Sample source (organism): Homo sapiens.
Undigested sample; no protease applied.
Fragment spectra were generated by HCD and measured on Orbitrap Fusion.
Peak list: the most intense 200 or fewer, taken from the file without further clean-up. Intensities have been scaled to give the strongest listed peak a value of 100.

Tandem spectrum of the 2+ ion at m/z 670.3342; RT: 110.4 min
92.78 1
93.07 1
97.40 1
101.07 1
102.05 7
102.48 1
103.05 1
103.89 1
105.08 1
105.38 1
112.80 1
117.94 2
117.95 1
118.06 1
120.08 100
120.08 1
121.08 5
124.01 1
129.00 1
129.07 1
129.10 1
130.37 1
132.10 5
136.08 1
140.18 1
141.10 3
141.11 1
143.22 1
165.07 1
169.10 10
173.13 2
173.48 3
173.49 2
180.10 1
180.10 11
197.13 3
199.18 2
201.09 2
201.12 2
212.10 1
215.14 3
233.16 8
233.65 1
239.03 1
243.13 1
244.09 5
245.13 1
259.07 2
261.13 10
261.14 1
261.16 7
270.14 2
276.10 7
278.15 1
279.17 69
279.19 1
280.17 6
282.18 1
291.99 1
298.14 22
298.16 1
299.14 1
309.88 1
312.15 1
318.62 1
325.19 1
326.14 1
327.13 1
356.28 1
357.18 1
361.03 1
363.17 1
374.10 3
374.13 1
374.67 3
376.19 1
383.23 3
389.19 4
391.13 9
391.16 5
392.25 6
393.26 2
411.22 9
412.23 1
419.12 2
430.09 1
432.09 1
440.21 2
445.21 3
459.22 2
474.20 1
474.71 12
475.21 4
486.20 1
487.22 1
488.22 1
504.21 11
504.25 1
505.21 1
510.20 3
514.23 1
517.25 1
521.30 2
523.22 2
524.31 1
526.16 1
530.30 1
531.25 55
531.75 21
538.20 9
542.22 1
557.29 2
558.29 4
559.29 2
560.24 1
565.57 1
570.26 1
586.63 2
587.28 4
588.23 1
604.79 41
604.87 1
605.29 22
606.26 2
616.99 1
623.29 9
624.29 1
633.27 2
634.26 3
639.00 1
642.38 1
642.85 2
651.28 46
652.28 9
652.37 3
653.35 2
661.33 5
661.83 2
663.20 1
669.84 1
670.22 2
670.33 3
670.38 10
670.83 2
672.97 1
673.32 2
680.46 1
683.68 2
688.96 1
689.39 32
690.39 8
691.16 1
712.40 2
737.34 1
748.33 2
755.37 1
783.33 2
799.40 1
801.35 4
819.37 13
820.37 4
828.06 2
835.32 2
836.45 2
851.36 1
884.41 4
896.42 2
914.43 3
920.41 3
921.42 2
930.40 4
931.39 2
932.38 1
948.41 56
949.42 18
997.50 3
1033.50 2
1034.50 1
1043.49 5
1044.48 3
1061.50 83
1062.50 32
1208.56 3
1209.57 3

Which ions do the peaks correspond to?
132.10,y1 +L
279.17,y2 +F
392.25,y3 +I
521.30,y4 +E
689.39,y6 +PA
836.45,y7 +F
261.13,b2 +IM[+15.9949]
389.19,b3 +Q
504.21,b4 +D
651.28,b5 +F
748.33,b6 +P
819.37,b7 +A
948.41,b8 +E
1061.50,b9 +I
1208.56,b10 +F
261.16,y2-18
197.13,b2-64
325.19,b3-64
440.21,b4-64
486.20,b4-18
587.28,b5-64
633.27,b5-18
634.26,b5-17
755.37,b7-64
801.35,b7-18
884.41,b8-64
930.40,b8-18
931.39,b8-17
997.50,b9-64
1043.49,b9-18
623.29,a5
920.41,a8
1033.50,a9
661.33,precursor-18^2+
670.33,precursor^2+
141.10,int(PA-28)
169.10,int(PA)
201.09,int(AE)
215.14,int(EI-28)
243.13,int(EI)
244.09,int(QD)
245.13,int(FP)
276.10,int(M[+15.9949]Q)
298.14,int(PAE)
391.13,int(M[+15.9949]QD)
391.16,int(QDF)
411.22,int(PAEI)
445.21,int(FPAE)
488.22,int(QDFP)
538.20,int(M[+15.9949]QDF)
558.29,int(PAEIF)
101.07,immonium Q
102.05,immonium E
120.08,immonium F
121.08,immonium F 13C
280.17,y2 13C
299.14,int(PAE) 13C
393.26,y3 13C
412.23,int(PAEI) 13C
505.21,b4 13C
624.29,a5 13C
652.28,b5 13C
661.83,precursor-18^2+ 13C
670.83,precursor^2+ 13C
690.39,y6 13C
820.37,b7 13C
921.42,a8 13C
949.42,b8 13C
1034.50,a9 13C
1044.48,b9-18 13C
1062.50,b9 13C
1209.57,b10 13C

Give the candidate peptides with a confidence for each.
IM[+15.9949]QDFPAEIFL (firm, 99%)